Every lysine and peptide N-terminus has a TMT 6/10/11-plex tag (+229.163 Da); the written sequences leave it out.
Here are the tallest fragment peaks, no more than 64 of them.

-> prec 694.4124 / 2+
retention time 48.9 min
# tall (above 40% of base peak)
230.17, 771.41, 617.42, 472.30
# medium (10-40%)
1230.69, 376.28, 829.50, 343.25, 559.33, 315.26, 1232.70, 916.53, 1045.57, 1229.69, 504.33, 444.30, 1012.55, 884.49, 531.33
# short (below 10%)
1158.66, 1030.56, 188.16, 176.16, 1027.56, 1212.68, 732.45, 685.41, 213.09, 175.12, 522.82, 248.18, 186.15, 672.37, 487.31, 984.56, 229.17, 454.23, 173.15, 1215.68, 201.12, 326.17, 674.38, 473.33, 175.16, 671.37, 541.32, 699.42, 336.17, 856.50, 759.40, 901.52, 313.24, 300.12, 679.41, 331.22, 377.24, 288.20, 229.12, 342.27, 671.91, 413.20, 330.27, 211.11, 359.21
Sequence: IESPDLQK
Confidence in the match: 0.99
Calculated monoisotopic mass: 1386.8124 Da
Precursor error: -1.6 ppm
Source protein: LD21545p (cg12129, Q7JW66)
Protein's organism: Drosophila melanogaster
Peaks accounted for: 230.17 tag ion, 771.41 b5, 617.42 y3, 472.30 b2, 376.28 y1, 829.50 y5, 343.25 b1, 559.33 b3, 315.26 a1, 916.53 y6, 1045.57 y7, 504.33 y2, 444.30 a2, 1012.55 b7, 884.49 b6, 531.33 a3, 1027.56 y7-18, 732.45 y4, 685.41 prec-18^2, 213.09 int(PD), 487.31 y2-17, 984.56 a7, 454.23 int(PDLQ), 201.12 int(DL-28), 326.17 int(PDL), 541.32 b3-18, 856.50 a6, 300.12 int(SPD), 229.12 int(DL), 413.20 int(SPDL)

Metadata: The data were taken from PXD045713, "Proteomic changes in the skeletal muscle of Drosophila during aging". The biological source of the sample is Drosophila melanogaster. Experimental condition: run type: fraction series; strain: w1118; material: thorax (skeletal muscle), male; mixed conditions: age 1 week and 8 weeks; fraction: 14. Protein digestion was performed with trypsin. Acquired on Orbitrap Fusion with HCD.